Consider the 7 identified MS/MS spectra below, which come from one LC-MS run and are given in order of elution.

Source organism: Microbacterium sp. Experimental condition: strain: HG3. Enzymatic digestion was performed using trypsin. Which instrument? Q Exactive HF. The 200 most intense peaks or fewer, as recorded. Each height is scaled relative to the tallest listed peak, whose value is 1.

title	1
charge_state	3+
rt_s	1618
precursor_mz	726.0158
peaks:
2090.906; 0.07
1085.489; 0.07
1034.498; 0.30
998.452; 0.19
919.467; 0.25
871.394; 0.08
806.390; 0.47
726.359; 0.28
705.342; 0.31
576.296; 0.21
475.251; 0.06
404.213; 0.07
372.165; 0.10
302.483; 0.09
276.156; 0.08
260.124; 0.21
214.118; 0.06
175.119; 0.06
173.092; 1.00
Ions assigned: y2+ +EK 276.156, y3+ +Q 404.213, y4+ +A 475.251, y5+ +T 576.296, y6+ +E 705.342, y7+ +T 806.390, y8+ +L 919.467, y9+ +D 1034.498, b2+ +TA 173.092, b3+ +S 260.124, b7++ 372.165
What it could be: {"TASPDDRTAQVDLTETAQEK": "99%"}
Formula: C88H146N26O38
Calculated monoisotopic mass: 2175.0291 Da
Mass error: -1.6 ppm
Matched intensity: 77%
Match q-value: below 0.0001
Measured neutral mass: 2175.026 Da

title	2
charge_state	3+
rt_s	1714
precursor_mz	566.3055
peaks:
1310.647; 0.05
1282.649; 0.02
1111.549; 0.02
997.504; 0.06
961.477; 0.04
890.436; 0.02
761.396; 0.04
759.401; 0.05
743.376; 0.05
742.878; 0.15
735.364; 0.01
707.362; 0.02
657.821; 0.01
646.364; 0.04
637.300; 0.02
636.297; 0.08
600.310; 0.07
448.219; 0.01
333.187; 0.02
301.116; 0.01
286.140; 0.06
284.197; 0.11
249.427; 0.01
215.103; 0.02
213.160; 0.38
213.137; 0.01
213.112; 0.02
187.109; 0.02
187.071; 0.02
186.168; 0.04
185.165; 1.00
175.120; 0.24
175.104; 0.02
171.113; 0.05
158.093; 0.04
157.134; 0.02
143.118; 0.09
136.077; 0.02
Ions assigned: y1+ +R 175.120, y11++ 600.310, y12++ +D 657.821, y13++ +V 707.362, y14++ +A 742.878, b2+ +VI 213.160, b3+ +A 284.197, y1-NH3+ 158.093, y9-NH3+ 997.504, y10-NH3+ 1111.549, a2+ 185.165, internal AV-CO 143.118, internal AV 171.113, internal DA 187.071, internal VD-CO 187.109, internal VD 215.103, internal AVD 286.140, internal DAN 301.116, a2+ isotope 186.168, y14++ isotope 743.376
What it could be: {"VIAVDANPDRGTLAER": "90%"}
Formula: C71H121N23O25
Calculated monoisotopic mass: 1695.8904 Da
Mass error: +2.5 ppm
Matched intensity: 83%
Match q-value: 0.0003
Measured neutral mass: 1695.895 Da

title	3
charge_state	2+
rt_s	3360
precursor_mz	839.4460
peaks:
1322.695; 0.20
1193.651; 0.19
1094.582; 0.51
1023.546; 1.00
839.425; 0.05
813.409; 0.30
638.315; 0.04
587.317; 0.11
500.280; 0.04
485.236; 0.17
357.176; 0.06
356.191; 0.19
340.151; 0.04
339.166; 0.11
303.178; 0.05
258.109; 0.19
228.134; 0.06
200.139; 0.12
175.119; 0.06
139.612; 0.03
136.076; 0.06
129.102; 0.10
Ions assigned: y1+ +R 175.119, y4+ +PVE 500.280, y5+ +S 587.317, y7+ +PE 813.409, y9+ +PL 1023.546, y10+ +A 1094.582, y11+ +V 1193.651, y12+ +E 1322.695, b2+ +NL 228.134, b3+ +Q 356.191, b4+ +E 485.236, b3-NH3+ 339.166, b6-NH3+ 638.315, a2+ 200.139, internal QE 258.109, internal QEV 357.176
What it could be: {"NLQEVAPLPESPVER": "99%"}
Formula: C73H120N20O25
Calculated monoisotopic mass: 1676.8733 Da
Mass error: +2.4 ppm
Matched intensity: 91%
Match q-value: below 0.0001
Measured neutral mass: 1676.877 Da

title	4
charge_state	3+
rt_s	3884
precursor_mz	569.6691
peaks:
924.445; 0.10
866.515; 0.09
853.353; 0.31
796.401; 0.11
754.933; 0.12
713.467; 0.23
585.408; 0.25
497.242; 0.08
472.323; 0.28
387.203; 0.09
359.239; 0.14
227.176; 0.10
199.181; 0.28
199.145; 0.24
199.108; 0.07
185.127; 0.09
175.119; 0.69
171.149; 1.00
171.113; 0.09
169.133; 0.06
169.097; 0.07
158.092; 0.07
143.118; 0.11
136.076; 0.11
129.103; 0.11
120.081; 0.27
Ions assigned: y1+ +R 175.119, y3+ +LA 359.239, y4+ +L 472.323, y5+ +L 585.408, y7+ +GA 713.467, y15++ 754.933, b2+ +VV 199.145, y1-NH3+ 158.092, a2+ 171.149, internal PA 169.097, internal AL 185.127, internal LL-CO 199.181, internal LL 227.176
What it could be: {"VVPARGDALDGALLLAR": "90%"}
Formula: C75H131N23O22
Calculated monoisotopic mass: 1705.9839 Da
Mass error: +0.9 ppm
Matched intensity: 69%
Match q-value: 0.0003
Measured neutral mass: 1705.985 Da

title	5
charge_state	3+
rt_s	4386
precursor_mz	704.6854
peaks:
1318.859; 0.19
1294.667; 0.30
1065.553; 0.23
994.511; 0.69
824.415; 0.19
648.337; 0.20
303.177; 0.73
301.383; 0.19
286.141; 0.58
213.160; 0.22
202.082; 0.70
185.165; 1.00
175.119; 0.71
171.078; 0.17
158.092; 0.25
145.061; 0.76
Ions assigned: y1+ +R 175.119, y7+ 824.415, y9+ +GI 994.511, y10+ +A 1065.553, y12+ +TQ 1294.667, b2+ +SG 145.061, b3+ +G 202.082, y1-NH3+ 158.092, internal GID 286.141
What it could be: {"SGGSTSIDITQAGIDKAFGMR": "90%"}
Formula: C88H146N26O32S
Calculated monoisotopic mass: 2111.0317 Da
Mass error: +1.3 ppm
Matched intensity: 62%
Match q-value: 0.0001
Measured neutral mass: 2111.034 Da

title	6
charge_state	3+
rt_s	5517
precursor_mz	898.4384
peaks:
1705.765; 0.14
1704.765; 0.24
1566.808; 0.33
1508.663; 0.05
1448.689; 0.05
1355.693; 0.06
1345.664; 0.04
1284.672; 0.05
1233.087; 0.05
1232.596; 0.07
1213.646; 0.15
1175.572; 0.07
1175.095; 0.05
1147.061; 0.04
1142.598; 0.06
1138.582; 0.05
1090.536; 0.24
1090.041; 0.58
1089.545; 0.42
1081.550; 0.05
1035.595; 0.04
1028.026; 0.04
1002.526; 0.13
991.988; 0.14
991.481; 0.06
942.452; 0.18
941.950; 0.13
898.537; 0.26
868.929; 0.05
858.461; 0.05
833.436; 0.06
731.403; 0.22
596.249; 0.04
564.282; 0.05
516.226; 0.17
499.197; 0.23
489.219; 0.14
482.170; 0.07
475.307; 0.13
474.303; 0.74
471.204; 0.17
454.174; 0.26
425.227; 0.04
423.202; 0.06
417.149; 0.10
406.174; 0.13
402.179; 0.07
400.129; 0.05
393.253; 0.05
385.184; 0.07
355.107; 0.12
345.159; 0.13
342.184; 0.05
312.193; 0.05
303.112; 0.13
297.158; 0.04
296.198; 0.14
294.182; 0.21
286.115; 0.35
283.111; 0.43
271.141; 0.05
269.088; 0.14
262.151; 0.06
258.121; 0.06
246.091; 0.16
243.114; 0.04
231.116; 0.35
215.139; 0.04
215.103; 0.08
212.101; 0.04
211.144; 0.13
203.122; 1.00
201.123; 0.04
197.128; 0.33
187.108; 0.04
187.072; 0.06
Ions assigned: y4+ 474.303, y7+ +AAD 731.403, y9+ +RD 1002.526, y12+ +VED 1345.664, y16++ 941.950, y17++ +V 991.481, y19++ +PV 1089.545, b2+ +VM 231.116, b3+ +N 345.159, b4+ +G 402.179, b5+ +N 516.226, b5-NH3+ 499.197, b6-NH3+ 596.249, a2+ 203.122, internal NGN 286.115, internal PVV 296.198, internal MNG 303.112, internal FFQ 423.202, y4+ isotope 475.307, y16++ isotope 942.452, y17++ isotope 991.988, y19++ isotope 1090.041, y19++ 2nd isotope 1090.536
What it could be: {"VMNGNPVVFFQDVEDRDAADSLVR": "90%"}
Formula: C116H181N33O39S
Calculated monoisotopic mass: 2692.2915 Da
Mass error: +0.7 ppm
Matched intensity: 52%
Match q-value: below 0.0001
Measured neutral mass: 2692.293 Da
Apparently also in the isolation window: VMPLTVPM[Oxidation]LMPNAAAGNLSLQFHAR (3+), giving y7+ 858.461, y10+ 1142.598, y11+ 1213.646, y12+ 1284.672, y15+ 1566.808

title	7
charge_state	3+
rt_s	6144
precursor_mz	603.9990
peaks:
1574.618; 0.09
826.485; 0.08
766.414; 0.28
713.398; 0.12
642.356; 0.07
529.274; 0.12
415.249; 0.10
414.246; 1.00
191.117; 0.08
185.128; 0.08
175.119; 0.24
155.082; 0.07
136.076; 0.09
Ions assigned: y1+ +R 175.119, y4+ +PAA 414.246, y6+ +ID 642.356, y7+ +A 713.398, y8+ +L 826.485, b6+ 529.274, a2+ 191.117, internal PG 155.082, internal LA 185.128, y4+ isotope 415.249
What it could be: {"FAPGVGGVLADLAIDPAAR": "90%"}
Formula: C82H132N22O24
Calculated monoisotopic mass: 1808.9785 Da
Mass error: -1.8 ppm
Matched intensity: 81%
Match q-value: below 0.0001
Measured neutral mass: 1808.975 Da